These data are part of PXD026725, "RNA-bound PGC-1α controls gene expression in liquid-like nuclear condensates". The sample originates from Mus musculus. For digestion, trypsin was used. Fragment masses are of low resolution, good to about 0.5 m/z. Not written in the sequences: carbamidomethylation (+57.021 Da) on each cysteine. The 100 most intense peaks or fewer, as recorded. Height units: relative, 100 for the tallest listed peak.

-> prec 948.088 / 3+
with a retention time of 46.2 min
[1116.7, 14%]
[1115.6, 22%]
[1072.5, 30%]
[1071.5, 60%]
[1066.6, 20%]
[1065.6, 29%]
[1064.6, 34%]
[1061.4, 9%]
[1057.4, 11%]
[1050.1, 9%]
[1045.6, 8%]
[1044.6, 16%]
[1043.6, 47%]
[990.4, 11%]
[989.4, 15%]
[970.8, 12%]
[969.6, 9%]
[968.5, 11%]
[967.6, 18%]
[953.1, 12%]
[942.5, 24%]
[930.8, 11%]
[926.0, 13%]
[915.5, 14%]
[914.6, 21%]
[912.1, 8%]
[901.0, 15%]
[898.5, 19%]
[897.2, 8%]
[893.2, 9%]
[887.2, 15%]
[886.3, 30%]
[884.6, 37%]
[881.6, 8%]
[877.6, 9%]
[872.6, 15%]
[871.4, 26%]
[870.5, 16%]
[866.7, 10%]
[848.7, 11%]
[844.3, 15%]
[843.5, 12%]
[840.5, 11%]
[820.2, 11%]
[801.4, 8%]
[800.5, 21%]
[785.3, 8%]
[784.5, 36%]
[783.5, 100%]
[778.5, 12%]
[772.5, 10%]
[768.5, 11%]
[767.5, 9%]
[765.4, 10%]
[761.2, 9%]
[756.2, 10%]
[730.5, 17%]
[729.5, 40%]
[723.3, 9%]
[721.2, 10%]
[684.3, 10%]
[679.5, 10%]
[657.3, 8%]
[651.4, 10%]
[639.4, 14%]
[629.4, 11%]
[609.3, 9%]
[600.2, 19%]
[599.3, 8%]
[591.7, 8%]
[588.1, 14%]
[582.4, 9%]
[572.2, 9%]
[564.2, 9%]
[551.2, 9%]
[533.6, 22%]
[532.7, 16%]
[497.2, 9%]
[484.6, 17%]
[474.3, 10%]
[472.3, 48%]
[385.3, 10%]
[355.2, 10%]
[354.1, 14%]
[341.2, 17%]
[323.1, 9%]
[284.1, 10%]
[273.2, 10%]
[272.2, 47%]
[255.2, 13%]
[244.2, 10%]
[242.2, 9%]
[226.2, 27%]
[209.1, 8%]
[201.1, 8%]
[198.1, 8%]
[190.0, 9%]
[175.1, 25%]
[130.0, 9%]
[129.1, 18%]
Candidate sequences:
1. SRNLEEAAAEPGGGGGGGCGCDPVDSIPR	confident
Formula: C112H180N38O45S2 | Cleavages seen: 13 of 28 | Organism: Mus musculus | Order not shown by the fragments: S1-R2, N3-E6, P11-C19, P23-D25
Fragment matches:
y1	175.1
b2-H2O	226.2
b2	244.2
y2-NH3	255.2
y2	272.2
b3-NH3	341.2
y3	385.3
y4	472.3
b6	729.5
b6 isotope	730.5
y7	783.5
b8	871.4
b8 isotope	872.6
y19 2+	886.3
b20 2+	893.2
y8	898.5
b9	942.5
a10	1043.6
y23 2+	1057.4
b10	1071.5
b10 isotope	1072.5
y10	1115.6
y10 isotope	1116.7